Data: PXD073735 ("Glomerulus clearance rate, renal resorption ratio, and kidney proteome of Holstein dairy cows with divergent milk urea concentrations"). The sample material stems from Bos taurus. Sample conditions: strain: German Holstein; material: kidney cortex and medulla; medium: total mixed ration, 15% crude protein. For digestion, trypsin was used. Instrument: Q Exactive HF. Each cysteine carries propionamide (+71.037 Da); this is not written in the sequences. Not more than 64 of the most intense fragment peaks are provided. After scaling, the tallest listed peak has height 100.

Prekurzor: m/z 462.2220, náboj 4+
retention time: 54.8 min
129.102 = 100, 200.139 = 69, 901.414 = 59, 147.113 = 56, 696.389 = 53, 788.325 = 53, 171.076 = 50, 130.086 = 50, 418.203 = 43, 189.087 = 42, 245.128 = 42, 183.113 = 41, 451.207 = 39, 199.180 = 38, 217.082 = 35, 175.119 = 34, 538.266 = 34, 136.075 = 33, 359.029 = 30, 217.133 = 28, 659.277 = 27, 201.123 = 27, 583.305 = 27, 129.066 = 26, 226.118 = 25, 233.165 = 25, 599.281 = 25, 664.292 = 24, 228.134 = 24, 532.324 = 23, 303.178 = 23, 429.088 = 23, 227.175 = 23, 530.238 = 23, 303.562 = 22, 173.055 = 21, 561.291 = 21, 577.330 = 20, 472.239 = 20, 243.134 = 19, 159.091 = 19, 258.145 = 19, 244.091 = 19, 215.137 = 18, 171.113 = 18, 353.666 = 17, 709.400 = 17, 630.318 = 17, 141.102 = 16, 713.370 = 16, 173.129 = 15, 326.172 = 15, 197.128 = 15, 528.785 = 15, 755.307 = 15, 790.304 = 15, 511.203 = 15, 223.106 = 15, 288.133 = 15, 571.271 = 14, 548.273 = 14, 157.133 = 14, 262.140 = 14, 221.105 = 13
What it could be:
1. TDQDKPFILEEHMDK [confident]
Mods: none | Formula: C80H124N20O28S | Precursor mass error: -1.4 ppm | Bonds covered: 7 of 14 | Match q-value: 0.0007 | Protein match: 3-hydroxyisobutyryl-CoA hydrolase, mitochondrial (HIBCH, Q2HJ73) | Protein's organism: Bos taurus | Precursor neutral mass: 1844.859 Da | Order not shown by the fragments: T1-D2, Q3-I8, H12-M13
Identified fragments:
129.10 y1-H2O
130.09 y1-NH3
147.11 y1
189.09 a2
217.08 b2
262.14 y2
451.21 y7²⁺
530.24 y4
659.28 y5
788.33 y6
901.41 y7